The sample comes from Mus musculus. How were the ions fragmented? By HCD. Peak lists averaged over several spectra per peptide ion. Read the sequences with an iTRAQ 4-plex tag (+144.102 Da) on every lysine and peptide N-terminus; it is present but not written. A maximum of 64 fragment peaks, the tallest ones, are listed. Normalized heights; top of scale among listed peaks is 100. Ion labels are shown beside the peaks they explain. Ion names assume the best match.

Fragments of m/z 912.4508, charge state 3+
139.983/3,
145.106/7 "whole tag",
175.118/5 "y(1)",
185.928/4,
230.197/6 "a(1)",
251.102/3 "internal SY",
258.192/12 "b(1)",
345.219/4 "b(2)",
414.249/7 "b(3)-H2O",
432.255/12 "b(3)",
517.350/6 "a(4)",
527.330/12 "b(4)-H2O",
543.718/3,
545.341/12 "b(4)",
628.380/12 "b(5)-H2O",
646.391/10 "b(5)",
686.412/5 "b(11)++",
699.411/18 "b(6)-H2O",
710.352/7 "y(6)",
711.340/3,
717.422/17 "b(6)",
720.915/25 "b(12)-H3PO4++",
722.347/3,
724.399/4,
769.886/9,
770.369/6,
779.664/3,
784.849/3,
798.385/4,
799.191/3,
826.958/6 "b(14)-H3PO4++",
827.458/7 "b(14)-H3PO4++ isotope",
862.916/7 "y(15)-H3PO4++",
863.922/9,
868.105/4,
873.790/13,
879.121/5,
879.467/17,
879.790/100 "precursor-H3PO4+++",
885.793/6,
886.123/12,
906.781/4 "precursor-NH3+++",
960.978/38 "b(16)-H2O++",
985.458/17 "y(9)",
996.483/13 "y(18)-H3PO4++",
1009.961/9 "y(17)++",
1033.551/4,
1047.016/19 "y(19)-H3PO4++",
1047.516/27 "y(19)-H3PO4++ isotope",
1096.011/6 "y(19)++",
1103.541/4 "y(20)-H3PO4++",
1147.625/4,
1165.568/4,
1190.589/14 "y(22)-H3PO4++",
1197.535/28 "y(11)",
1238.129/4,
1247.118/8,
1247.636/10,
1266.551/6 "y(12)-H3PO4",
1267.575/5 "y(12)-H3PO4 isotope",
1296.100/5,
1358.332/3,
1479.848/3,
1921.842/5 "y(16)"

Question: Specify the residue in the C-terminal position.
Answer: That is arginine (R).

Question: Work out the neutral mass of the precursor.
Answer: Result 2734.331 Da; calc: (m/z − 1.00728) × 3.

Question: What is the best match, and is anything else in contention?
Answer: LSSLTAPVGEKS[Phospho]PDSTSPSYSTR
Reliability: 99%

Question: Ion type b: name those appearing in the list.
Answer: b1, b2, b3, b4, b5, b6 and b11.

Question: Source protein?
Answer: Trafficking protein particle complex subunit 12 (Trappc12, Q8K2L8), residues 298 to 320.